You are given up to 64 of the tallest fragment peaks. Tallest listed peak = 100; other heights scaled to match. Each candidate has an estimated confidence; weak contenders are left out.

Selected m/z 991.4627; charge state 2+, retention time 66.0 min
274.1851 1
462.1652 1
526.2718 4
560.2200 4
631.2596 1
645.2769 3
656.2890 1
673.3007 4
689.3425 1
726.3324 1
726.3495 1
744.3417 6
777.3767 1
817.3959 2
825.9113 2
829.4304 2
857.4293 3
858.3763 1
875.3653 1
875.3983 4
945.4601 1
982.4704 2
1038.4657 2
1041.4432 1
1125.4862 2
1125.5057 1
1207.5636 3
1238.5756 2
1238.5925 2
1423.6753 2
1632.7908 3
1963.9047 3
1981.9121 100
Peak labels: 274.1851 (y(2)); 526.2718 (y(4)); 560.2200 (b(5)); 673.3007 (b(6)); 689.3425 (y(5)); 726.3324 (b(7)-H2O); 744.3417 (b(7)); 817.3959 (y(14)-NH3^2+); 825.9113 (y(14)^2+); 829.4304 (a(8)); 857.4293 (b(8)); 858.3763 (y(7)-NH3); 875.3983 (y(7)); 982.4704 (precursor-H2O^2+); 1038.4657 (y(8)); 1125.4862 (y(9)); 1238.5756 (y(10)); 1632.7908 (y(14)-H2O); 1981.9121 (precursor)
Peptide call: TDDVELALSYGEYHDVR - 99%
Error: +2.2 ppm; Explained intensity: 86%; Bond coverage: 10 of 16; Termini: one end was not made by the enzyme

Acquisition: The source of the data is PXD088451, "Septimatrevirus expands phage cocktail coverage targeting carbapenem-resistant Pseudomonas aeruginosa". Proteins were proteolysed with trypsin. Measurements were performed with timsTOF HT as the instrument.